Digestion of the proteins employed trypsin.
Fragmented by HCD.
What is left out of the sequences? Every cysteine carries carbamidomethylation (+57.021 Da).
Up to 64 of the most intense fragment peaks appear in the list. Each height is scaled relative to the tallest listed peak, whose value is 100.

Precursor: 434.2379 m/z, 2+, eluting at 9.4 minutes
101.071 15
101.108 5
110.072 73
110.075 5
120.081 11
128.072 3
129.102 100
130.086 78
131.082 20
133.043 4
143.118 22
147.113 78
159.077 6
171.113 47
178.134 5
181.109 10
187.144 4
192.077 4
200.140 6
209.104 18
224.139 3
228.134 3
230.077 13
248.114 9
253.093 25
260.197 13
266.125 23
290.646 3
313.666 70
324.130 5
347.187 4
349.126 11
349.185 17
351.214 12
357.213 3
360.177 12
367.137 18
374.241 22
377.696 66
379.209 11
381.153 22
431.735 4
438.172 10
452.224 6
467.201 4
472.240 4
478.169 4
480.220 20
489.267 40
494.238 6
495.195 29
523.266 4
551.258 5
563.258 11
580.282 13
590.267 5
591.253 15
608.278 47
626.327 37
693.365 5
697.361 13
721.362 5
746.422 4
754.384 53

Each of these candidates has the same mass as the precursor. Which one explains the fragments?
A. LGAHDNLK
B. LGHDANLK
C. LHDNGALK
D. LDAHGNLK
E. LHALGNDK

A; LGAHDNLK.

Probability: 0.99
Marked peaks: 101.108 is imm. K; 110.072 is imm. H; 129.102 is y1-18; 130.086 is y1-17; 143.118 is a2; 147.113 is y1; 171.113 is b2; 181.109 is int. AH-28; 200.140 is int. NL-28; 209.104 is int. AH; 224.139 is b3-18; 228.134 is int. NL; 230.077 is int. DN; 253.093 is int. HD; 260.197 is y2; 266.125 is int. GAH; 313.666 is y5(2+); 324.130 is int. AHD; 349.185 is y6(2+); 351.214 is a4; 357.213 is y3-17; 367.137 is int. HDN; 374.241 is y3; 377.696 is y7(2+); 379.209 is b4; 381.153 is int. GAHD; 438.172 is int. AHDN; 472.240 is y4-17; 480.220 is int. HDNL; 489.267 is y4; 494.238 is b5; 580.282 is a6; 590.267 is b6-18; 591.253 is b6-17; 608.278 is b6; 626.327 is y5; 693.365 is a7; 697.361 is y6; 721.362 is b7; 754.384 is y7